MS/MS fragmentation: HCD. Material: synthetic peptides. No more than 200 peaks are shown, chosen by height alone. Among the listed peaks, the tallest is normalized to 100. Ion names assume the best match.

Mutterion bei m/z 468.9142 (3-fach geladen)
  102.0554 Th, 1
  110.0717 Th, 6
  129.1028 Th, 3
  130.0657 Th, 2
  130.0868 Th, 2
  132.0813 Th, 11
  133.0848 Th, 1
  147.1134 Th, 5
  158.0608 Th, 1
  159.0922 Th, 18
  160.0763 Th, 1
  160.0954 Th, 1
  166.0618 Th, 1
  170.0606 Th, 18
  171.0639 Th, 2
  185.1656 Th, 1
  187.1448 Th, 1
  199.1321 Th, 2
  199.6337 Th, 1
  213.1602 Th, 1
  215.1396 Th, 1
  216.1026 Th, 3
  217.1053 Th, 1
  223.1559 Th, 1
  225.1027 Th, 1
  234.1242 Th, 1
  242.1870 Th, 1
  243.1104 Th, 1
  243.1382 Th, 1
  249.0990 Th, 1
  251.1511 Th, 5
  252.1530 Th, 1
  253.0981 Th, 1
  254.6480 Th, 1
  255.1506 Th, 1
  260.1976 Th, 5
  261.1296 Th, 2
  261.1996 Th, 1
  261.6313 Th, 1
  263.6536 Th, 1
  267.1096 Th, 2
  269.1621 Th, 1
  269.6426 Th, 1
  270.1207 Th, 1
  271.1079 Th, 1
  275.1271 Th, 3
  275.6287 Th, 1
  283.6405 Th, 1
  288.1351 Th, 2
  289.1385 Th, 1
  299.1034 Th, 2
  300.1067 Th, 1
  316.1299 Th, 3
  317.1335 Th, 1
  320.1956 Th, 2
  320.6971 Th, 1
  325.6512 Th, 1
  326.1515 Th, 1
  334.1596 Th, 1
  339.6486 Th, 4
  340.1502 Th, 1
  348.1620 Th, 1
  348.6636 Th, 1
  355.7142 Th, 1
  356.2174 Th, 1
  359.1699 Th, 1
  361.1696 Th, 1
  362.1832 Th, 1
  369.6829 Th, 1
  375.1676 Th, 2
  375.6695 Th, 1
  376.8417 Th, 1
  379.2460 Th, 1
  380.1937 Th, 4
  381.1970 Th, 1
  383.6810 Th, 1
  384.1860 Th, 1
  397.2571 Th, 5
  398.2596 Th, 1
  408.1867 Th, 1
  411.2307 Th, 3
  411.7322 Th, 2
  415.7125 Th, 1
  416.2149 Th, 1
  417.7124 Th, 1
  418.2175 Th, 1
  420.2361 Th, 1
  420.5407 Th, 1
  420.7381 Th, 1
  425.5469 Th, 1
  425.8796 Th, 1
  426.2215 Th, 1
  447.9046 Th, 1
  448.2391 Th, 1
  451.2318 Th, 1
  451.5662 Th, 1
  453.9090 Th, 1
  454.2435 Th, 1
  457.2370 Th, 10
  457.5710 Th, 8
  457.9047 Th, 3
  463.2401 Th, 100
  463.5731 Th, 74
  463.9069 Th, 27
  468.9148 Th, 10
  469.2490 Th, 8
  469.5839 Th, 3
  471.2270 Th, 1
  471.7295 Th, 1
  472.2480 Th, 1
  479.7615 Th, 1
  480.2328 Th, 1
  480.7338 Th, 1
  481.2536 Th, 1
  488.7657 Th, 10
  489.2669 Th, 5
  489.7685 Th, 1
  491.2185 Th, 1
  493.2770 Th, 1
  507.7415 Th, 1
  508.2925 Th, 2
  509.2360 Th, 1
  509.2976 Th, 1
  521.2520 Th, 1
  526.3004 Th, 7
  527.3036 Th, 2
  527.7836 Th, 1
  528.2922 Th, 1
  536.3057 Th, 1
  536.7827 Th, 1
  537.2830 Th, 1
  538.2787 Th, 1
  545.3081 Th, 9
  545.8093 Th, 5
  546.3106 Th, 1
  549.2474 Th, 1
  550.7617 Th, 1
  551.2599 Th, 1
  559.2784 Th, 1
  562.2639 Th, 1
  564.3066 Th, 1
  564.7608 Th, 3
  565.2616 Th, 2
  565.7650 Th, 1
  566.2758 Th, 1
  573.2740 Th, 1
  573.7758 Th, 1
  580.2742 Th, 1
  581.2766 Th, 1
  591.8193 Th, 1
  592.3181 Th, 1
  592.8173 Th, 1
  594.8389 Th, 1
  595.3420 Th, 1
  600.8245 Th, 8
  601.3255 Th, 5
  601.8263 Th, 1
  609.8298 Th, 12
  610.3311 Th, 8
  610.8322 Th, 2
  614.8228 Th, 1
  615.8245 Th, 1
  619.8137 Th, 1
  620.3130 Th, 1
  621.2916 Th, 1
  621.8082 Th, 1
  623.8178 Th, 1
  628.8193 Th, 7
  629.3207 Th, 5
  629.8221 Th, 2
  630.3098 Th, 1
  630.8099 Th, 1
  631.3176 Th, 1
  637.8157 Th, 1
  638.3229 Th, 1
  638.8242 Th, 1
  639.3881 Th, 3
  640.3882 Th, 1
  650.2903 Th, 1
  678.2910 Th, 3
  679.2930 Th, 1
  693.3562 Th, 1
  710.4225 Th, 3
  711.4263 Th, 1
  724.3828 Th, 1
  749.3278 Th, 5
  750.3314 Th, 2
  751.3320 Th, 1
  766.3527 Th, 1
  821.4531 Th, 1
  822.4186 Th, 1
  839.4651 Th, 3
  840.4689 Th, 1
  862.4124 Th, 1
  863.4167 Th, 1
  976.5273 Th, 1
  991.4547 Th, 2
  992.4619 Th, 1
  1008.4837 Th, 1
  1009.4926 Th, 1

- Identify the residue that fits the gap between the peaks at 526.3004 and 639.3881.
  A difference of 113.0877 is observed; it matches leucine or isoleucine (L/I), residue mass 113.0841.

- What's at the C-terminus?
  Lysine [K].

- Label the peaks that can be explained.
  [(147.1134, "y1 +K"), (260.1976, "y2 +L"), (397.2571, "y3 +H"), (199.1321, "y3++"), (526.3004, "y4 +E"), (263.6536, "y4++"), (639.3881, "y5 +L"), (320.1956, "y5++"), (710.4225, "y6 +A"), (355.7142, "y6++"), (839.4651, "y7 +E"), (420.2361, "y7++"), (976.5273, "y8 +H"), (488.7657, "y8++"), (545.3081, "y9++ +L"), (609.8298, "y10++ +E"), (316.1299, "b2 +WE"), (566.2758, "b4 +LH"), (283.6405, "b4++"), (348.1620, "b5++ +E"), (766.3527, "b6 +A"), (383.6810, "b6++"), (1008.4837, "b8 +LE"), (573.2740, "b9++ +H"), (129.1028, "y1-H2O"), (130.0868, "y1-NH3"), (242.1870, "y2-H2O"), (379.2460, "y3-H2O"), (508.2925, "y4-H2O"), (254.6480, "y4-H2O++"), (821.4531, "y7-H2O"), (411.2307, "y7-H2O++"), (479.7615, "y8-H2O++"), (536.3057, "y9-H2O++"), (600.8245, "y10-H2O++"), (288.1351, "a2"), (538.2787, "a4"), (463.2401, "prec-NH3+++"), (468.9148, "prec+++"), (223.1559, "internal-LH-CO"), (249.0990, "internal-HE-H2O"), (251.1511, "internal-LH"), (267.1096, "internal-HE"), (362.1832, "internal-ELH-H2O"), (380.1937, "internal-ELH"), (451.2318, "internal-LHEA"), (493.2770, "internal-LEHL"), (509.2360, "internal-ELHE"), (102.0554, "immonium E"), (110.0717, "immonium H"), (159.0922, "immonium W"), (160.0954, "immonium W M+1"), (199.6337, "y3++ M+1"), (252.1530, "internal-LH M+1"), (255.1506, "y4-H2O++ M+1"), (261.1996, "y2 M+1"), (289.1385, "a2 M+1"), (317.1335, "b2 M+1"), (320.6971, "y5++ M+1"), (348.6636, "b5++ M+1"), (356.2174, "y6++ M+1"), (381.1970, "internal-ELH M+1"), (384.1860, "b6++ M+1"), (398.2596, "y3 M+1"), (411.7322, "y7-H2O++ M+1"), (420.7381, "y7++ M+1"), (463.5731, "prec-NH3+++ M+1"), (463.9069, "prec-NH3+++ M+2"), (469.2490, "prec+++ M+1"), (469.5839, "prec+++ M+2"), (489.2669, "y8++ M+1"), (489.7685, "y8++ M+2"), (509.2976, "y4-H2O M+1"), (527.3036, "y4 M+1"), (545.8093, "y9++ M+1"), (546.3106, "y9++ M+2"), (573.7758, "b9++ M+1"), (601.3255, "y10-H2O++ M+1"), (601.8263, "y10-H2O++ M+2"), (610.3311, "y10++ M+1"), (610.8322, "y10++ M+2"), (640.3882, "y5 M+1"), (711.4263, "y6 M+1"), (840.4689, "y7 M+1"), (1009.4926, "b8 M+1")]

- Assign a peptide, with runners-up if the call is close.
  WELHEALEHLK - 99%

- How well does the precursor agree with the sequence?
  Expected m/z 468.9139; deviation +0.7 ppm.

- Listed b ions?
  b2, b4, b5, b6, b8 and b9.

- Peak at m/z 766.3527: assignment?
  You are looking at b6 at m/z 766.3527, which corresponds to the first 6 residues (WELHEA), charge 1+.